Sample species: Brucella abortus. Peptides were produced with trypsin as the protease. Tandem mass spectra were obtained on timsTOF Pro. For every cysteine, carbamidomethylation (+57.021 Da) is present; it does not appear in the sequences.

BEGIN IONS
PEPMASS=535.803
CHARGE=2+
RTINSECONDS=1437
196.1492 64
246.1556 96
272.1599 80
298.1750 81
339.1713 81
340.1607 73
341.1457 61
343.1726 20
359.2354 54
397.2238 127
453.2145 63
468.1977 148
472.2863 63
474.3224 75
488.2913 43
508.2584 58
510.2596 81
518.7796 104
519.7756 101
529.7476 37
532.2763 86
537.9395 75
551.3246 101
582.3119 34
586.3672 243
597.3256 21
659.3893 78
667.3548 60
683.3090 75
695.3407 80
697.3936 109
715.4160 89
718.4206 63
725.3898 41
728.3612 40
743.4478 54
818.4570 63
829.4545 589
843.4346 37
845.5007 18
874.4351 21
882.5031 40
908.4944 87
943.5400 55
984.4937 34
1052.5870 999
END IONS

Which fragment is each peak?
y2 +AR 246.1556
y3 +I 359.2354
y5 +NL 586.3672
y6 +E 715.4160
y7 +N 829.4545
y6-H2O 697.3936
b3-NH3 339.1713
b6-NH3 695.3407

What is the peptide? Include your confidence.
QINENLIAR
Posterior probability: 99%

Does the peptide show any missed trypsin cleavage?
None present.

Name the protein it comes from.
Kinesin (BruAb1_1029, Q57DA5), residues 513 to 521.

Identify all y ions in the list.
y2, y3, y5, y6 and y7.